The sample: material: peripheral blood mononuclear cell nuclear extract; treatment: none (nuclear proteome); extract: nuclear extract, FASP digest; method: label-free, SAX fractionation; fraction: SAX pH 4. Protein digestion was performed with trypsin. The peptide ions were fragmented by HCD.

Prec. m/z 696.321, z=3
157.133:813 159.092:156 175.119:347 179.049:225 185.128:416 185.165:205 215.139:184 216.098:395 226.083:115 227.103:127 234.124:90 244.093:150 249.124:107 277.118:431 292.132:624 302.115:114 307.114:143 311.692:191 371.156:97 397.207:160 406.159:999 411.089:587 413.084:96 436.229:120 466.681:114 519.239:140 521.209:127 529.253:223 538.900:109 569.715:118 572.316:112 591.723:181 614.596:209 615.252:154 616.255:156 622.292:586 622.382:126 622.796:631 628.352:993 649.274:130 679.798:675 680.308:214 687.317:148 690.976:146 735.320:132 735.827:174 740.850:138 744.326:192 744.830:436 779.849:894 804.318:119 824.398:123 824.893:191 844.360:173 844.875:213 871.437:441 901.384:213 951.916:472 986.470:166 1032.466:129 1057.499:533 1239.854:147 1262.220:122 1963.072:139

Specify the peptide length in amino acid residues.
The peptide has 18 residues.

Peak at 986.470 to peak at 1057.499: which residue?
Measured gap 71.029 versus residue mass 71.037: a match to alanine (A).

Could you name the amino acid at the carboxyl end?
Arginine (R).

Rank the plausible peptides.
ALTNEAEN[+0.9840]WADNEPNNKR, probability 0.99

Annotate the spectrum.
175.119 [y1]; 628.352 [y5]; 871.437 [y7]; 436.229 [y7^2]; 986.470 [y8]; 1057.499 [y9]; 622.292 [y10^2]; 679.798 [y11^2]; 744.326 [y12^2]; 779.849 [y13^2]; 901.384 [y15^2]; 951.916 [y16^2]; 185.128 [b2]; 529.253 [b5]; 844.360 [b8]; 735.320 [y12-H2O^2]; 735.827 [y12-NH3^2]; 157.133 [a2]; 215.139 [int LT]; 216.098 [int TN]; 226.083 [int NE-H2O]; 227.103 [int EP]; 244.093 [int NE]; 302.115 [int N[+0.9840]W]; 159.092 [Imm-W]; 622.796 [y10^2 isotope]